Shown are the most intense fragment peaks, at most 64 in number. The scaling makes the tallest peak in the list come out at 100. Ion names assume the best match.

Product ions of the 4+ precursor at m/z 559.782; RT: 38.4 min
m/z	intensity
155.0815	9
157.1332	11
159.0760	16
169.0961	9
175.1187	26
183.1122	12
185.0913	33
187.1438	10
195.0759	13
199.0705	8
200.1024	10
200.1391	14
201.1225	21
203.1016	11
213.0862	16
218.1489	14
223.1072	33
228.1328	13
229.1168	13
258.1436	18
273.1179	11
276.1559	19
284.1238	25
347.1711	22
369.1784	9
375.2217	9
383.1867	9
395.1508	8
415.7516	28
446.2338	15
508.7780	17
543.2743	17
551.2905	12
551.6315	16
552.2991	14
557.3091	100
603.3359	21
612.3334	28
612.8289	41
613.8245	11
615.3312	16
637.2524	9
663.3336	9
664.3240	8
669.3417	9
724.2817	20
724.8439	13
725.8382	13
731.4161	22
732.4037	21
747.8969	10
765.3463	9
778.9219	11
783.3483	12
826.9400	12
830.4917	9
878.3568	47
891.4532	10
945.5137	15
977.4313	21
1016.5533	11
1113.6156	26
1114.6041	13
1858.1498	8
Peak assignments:
155.0815: int. PG
159.0760: int. TG
169.0961: int. PA
185.0913: int. SP
200.1391: int. VQ-CO
201.1225: int. EV-CO
203.1016: a2
213.0862: b2-H2O
228.1328: int. VQ
229.1168: int. EV
258.1436: y2-H2O
276.1559: y2
284.1238: int. PAD
375.2217: y3
415.7516: y7^2
508.7780: y9^2
557.3091: y10^2
603.3359: y5
612.3334: y11-H2O^2
612.8289: y11-NH3^2
637.2524: b6-H2O
669.3417: y19^3
724.2817: b7-H2O
731.4161: y6
747.8969: y14^2
830.4917: y7
878.3568: b9-H2O
945.5137: y8
977.4313: b10-H2O
1016.5533: y9
1113.6156: y10
Top hit: ETGTEHSPGVQPADVKEVVEK (high)
Mods: none
Formula: C95H154N26O36
Monoisotopic mass: 2235.1019 Da
Protein match: Mth938 domain-containing protein (AAMDC, Q9H7C9)
Residues: 40-60
Taxon: Homo sapiens
Neutral mass: 2235.099 Da
Stretches of unproven order: E1-T2, G3-S7, P8-Q11, E17-V18, E20-K21

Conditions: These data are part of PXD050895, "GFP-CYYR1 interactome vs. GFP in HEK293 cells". Organism of origin: Homo sapiens. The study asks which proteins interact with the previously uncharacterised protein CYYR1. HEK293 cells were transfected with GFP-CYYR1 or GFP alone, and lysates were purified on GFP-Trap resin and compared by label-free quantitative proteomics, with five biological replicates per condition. Conditions of this sample: strain: HEK293; material: cell lysate; extract: GFP-Trap affinity pull-down. Digested with trypsin. Instrument = Q Exactive HF-X; fragmentation = HCD.